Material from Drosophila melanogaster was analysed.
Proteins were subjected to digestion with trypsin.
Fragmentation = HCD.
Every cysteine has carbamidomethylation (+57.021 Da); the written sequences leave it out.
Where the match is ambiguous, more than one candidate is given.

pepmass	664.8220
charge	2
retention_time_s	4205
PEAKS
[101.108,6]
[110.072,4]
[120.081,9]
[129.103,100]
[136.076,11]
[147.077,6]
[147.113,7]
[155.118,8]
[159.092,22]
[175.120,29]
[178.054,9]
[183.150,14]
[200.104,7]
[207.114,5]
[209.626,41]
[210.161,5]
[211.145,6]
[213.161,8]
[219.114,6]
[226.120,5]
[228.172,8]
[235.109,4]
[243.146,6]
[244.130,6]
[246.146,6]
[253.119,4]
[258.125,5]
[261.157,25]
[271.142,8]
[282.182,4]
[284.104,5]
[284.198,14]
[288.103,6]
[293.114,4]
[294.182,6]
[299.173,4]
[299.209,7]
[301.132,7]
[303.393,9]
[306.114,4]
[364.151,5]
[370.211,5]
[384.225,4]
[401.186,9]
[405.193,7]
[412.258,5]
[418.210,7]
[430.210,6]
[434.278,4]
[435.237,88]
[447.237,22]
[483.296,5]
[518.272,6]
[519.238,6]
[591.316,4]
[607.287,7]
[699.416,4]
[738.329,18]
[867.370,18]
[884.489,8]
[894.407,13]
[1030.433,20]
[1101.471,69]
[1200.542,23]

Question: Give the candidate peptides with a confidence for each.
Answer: KVAYEMGDPYR
Conf.: confident, 99%
Not ruled out: none

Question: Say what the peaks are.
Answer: a1 (101.108) | imm Y (136.076) | y1 (175.120) | internal AY-28 (207.114) | b2-18 (210.161) | b2-17 (211.145) | b2 (228.172) | internal AY (235.109) | b3-17 (282.182) | internal YE (293.114) | b3 (299.209) | internal AYE (364.151) | y3-17 (418.210) | y3 (435.237) | b5 (591.316) | y5 (607.287) | y6 (738.329) | y7 (867.370) | b8 (894.407) | y8 (1030.433) | y9 (1101.471) | y10 (1200.542)

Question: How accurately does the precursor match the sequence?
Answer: The error is +4.8 ppm, given a calculated m/z of 664.8188.